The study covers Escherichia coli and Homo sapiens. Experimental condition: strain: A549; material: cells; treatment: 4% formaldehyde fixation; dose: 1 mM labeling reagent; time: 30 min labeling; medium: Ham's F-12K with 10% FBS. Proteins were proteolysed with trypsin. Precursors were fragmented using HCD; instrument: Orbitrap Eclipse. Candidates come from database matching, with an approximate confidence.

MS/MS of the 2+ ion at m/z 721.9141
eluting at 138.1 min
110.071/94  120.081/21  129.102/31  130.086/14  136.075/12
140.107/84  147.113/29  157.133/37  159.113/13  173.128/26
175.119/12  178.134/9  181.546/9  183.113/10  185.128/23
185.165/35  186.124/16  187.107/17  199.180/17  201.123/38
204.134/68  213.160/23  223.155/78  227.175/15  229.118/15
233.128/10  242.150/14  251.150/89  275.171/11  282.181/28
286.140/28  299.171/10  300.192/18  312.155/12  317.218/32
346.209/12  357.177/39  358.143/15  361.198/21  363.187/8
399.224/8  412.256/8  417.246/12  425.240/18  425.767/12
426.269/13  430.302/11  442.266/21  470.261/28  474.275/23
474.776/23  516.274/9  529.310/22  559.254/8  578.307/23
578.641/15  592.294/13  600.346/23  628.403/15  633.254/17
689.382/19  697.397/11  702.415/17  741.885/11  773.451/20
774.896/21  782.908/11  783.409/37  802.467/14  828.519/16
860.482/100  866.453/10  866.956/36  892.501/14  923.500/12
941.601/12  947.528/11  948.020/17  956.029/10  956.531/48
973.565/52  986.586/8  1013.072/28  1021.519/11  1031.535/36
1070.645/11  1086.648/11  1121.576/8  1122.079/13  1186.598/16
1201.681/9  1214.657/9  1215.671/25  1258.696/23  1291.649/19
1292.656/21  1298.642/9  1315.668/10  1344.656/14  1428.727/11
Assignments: y1+ = 147.113; y2+ = 204.134; y3+ = 275.171; y4+ = 346.209; y5+ = 417.246; y7+ = 702.415; y8+ = 773.451; y9+ = 860.482; y10+ = 973.565; y11+ = 1086.648; y12+ = 1201.681; y13+ = 1258.696; b2+ = 185.128; b3+ = 242.150; b4+ = 357.177; b5+ = 470.261; y1-H2O+ = 129.102; y1-NH3+ = 130.086; y2-H2O+ = 186.124; y2-NH3+ = 187.107; a2+ = 157.133; a5+ = 442.266; int LGD = 286.140; int LGDL = 399.224
Matches: {"ALGDLISATK[Propionyl]AAAGK": 0.90}
Modifications: propionylation on K10 | Chemical formula: C63H111N17O21 | Precursor error: -0.3 ppm | Matched intensity: 29% | Bonds covered: 12 of 14 | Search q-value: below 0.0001 | From protein: Talin-1 (TLN1, Q9Y490) | Location: 2090-2104 | Precursor neutral mass: 1441.814 Da